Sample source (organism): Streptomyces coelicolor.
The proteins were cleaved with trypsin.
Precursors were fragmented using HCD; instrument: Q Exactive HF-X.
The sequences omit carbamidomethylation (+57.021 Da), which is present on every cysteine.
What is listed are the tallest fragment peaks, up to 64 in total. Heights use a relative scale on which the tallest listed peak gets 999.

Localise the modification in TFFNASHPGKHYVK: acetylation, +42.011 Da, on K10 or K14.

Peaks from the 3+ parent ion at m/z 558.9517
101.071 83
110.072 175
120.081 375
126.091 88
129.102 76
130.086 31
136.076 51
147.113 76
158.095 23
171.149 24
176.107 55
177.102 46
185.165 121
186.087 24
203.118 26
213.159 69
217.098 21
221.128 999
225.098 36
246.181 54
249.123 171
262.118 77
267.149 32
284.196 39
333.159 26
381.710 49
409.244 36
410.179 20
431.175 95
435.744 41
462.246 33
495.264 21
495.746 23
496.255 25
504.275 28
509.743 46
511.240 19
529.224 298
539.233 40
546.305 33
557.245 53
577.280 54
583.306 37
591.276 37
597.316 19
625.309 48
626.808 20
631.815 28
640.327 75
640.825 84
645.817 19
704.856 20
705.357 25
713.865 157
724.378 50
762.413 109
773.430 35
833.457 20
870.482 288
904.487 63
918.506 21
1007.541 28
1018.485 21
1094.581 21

Putting the modification on K10 matches y1+ at 147.113, y2+ at 246.181 and y3+ at 409.244; putting it on K14 does not. K10 is the modified position, so the peptide reads TFFNASHPGK[Acetyl]HYVK.

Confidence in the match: 99%
Labelled peaks: 110.072 -> Imm-H, 120.081 -> Imm-F, 126.091 -> Imm-K(ac)-NH3, 129.102 -> y1-H2O+, 130.086 -> y1-NH3+, 136.076 -> Imm-Y, 147.113 -> y1+, 186.087 -> NA internal, 221.128 -> a2+, 225.098 -> SH internal, 246.181 -> y2+, 249.123 -> b2+, 262.118 -> FN internal, 409.244 -> y3+, 410.179 -> NASH internal, 435.744 -> y7++, 462.246 -> HPGK[Acetyl] internal, 504.275 -> y8++, 546.305 -> y4+, 583.306 -> y10++, 625.309 -> PGK[Acetyl]HY internal, 631.815 -> y11-NH3++, 640.327 -> y11++, 640.825 -> y11++ iso1, 704.856 -> y12-H2O++, 705.357 -> y12-NH3++, 713.865 -> y12++, 724.378 -> PGK[Acetyl]HYV internal, 773.430 -> y6+, 870.482 -> y7+, 1007.541 -> y8+, 1094.581 -> y9+